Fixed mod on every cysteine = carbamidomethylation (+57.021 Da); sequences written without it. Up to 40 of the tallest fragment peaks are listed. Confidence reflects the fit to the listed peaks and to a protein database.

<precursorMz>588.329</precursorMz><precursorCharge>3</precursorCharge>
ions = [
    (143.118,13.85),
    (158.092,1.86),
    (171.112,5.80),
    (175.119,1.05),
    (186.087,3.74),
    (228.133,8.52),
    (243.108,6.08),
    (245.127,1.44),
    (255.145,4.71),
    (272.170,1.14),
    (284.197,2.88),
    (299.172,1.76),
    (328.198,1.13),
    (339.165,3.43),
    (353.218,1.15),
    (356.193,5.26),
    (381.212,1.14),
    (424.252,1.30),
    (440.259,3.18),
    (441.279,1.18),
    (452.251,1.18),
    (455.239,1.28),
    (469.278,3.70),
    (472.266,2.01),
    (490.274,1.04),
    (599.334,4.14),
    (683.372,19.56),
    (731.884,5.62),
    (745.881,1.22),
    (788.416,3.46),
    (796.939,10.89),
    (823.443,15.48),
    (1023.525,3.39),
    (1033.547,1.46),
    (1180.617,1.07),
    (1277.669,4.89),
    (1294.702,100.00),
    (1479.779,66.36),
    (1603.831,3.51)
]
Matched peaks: {"a2": 143.118, "y1-NH3": 158.092, "b2": 171.112, "y1": 175.119, "internal-NA": 186.087, "internal-IN": 228.133, "internal-PF": 245.127, "y2-NH3": 255.145, "y2": 272.170, "b3": 284.197, "internal-INA": 299.172, "b4-NH3": 381.212, "y4": 440.259, "a5": 441.279, "b5-NH3": 452.251, "b5": 469.278, "internal-PFAR": 472.266, "y9^2": 490.274, "y11^2": 599.334, "y13^2": 683.372, "y14-NH3^2": 731.884, "y15-NH3^2": 788.416, "y15^2": 796.939, "y8": 823.443, "y10-NH3": 1033.547, "y11-NH3": 1180.617, "y12-NH3": 1277.669, "y12": 1294.702, "y14": 1479.779}
Peptide matches:
- GLINAPFARPGQTPAPR: confident
Modifications: none
Calculated mass: 1761.9638 Da
Share of listed intensity explained: 91%
Backbone bonds with an ion: 10 of 16
Species: Sordaria macrospora
Measured neutral mass: 1761.965 Da
Order taken from the database: G1-L2, F7-A8, P10-T13, P14-A15

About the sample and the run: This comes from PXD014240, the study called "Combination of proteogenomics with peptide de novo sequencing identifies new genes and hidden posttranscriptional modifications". The sample analysed here came from Sordaria macrospora. Conditions of this sample: strain: R19027 (wild type); genotype: wild type; genome: PRJNA391581; material: mycelium; time: 7 days; medium: BMM liquid medium; method: trypsin digestion, pH 8. Proteolysis: trypsin.